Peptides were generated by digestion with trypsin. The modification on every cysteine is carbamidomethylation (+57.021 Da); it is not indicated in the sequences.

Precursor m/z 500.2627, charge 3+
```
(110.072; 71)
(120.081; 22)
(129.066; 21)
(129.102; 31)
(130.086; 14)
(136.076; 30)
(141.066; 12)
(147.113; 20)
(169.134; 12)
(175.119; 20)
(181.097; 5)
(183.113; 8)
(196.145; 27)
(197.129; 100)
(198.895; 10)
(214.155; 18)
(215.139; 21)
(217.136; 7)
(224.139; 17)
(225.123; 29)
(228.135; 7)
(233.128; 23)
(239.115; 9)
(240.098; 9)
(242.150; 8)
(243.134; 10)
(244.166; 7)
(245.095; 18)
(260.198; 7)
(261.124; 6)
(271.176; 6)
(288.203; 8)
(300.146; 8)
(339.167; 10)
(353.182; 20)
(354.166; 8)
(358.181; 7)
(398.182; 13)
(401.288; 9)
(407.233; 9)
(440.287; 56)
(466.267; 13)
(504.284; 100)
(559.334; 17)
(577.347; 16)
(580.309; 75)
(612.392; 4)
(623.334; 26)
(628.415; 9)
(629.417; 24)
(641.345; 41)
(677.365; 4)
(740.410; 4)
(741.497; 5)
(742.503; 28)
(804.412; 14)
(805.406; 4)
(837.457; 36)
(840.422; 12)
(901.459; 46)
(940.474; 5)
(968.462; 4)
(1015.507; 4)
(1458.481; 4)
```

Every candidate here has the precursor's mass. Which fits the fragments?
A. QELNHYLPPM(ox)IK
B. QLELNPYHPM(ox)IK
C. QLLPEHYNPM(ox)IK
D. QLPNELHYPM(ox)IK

B - QLELNPYHPM(ox)IK.

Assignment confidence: confident, 99%
Peak identities: 110.072: imm. H | 129.102: y1-H2O+ | 130.086: y1-NH3+ | 136.076: imm. Y | 147.113: y1+ | 214.155: a2+ | 215.139: int LE-CO | 224.139: b2-H2O+ | 225.123: b2-NH3+ | 228.135: int LN | 233.128: int PY-CO | 242.150: b2+ | 243.134: int LE | 245.095: int PM(ox) | 260.198: y2+ | 261.124: int PY | 353.182: b3-H2O+ | 354.166: b3-NH3+ | 358.181: int PM(ox)I | 398.182: int PYH | 407.233: y3+ | 440.287: y4-CH4SO+ | 466.267: b4-H2O+ | 504.284: y4+ | 577.347: y5-CH4SO+ | 580.309: b5-H2O+ | 641.345: y5+ | 677.365: b6-H2O+ | 740.410: y6-CH4SO+ | 804.412: y6+ | 840.422: b7-H2O+ | 901.459: y7+ | 1015.507: y8+